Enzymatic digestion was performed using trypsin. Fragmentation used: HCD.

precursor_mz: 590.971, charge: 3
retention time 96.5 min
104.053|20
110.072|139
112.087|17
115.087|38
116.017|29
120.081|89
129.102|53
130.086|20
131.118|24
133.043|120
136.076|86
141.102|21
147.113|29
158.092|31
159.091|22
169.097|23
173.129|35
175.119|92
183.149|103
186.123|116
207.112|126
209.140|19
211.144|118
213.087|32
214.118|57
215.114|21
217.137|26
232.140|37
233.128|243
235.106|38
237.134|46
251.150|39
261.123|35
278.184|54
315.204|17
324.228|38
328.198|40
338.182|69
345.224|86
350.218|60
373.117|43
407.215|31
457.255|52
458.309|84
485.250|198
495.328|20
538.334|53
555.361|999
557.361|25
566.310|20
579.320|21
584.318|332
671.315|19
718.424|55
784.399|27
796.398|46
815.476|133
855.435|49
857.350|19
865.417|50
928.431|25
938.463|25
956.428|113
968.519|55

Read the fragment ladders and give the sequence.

The precursor ion (m/z 590.971, charge 3+) has a neutral mass of 1769.891 Da.

y series from the C-terminal end, starting value H2O + H+ (19.018):
y1 175.119: +156.101 = R
y2 232.140: +57.021 = G
y3 345.224: +113.084 = L/I
y4 458.309: +113.085 = L/I
y5 555.361: +97.052 = P
y6 718.424: +163.063 = Y
y7 815.476: +97.052 = P
Gap from the last y ion to MH+: 955.42 = an unresolved gap

b ions in order from the N-terminus, measured from a proton (1.007):
b2 235.106: +234.099 = possibly A + Y, or F + S, or H + P (order not shown)
b4 485.250: +250.144 = possibly H + L/I (order not shown)
b5 584.318: +99.068 = V
b7 796.398: +212.080 = possibly D + P (order not shown)
b8 956.428: +160.030 = C(+57.02)

Sequence with mass gaps: (234.099 Da)(250.144 Da)V(212.080 Da)C(cam)PYPLLGR. L = Leu or Ile.

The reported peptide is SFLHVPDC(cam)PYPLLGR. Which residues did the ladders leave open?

- SF: calculated 234.100, observed 234.099
- LH: calculated 250.143, observed 250.144
- PD: calculated 212.080, observed 212.080
Its calculated mass is 1769.892 Da, and the precursor gives 1769.891.

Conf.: 0.99
Ions assigned: H immonium (110.07), R-17 immonium (112.09), F immonium (120.08), C(cam) immonium (133.04), Y immonium (136.08), y1-17 (158.09), y1 (175.12), internal PL-28 (183.15), a2 (207.11), internal HV-28 (209.14), internal PL (211.14), internal PD (213.09), y2-17 (215.11), y2 (232.14), internal PY-28 (233.13), b2 (235.11), internal HV (237.13), internal LH (251.15), internal PY (261.12), y5(2+) (278.18), internal PLL (324.23), y3-17 (328.20), y3 (345.22), internal LHV (350.22), internal PDC(cam) (373.12), a4 (457.26), y4 (458.31), b4 (485.25), y5-17 (538.33), y5 (555.36), b5-18 (566.31), b5 (584.32), y6 (718.42), b7 (796.40), y7 (815.48), a8 (928.43), b8 (956.43)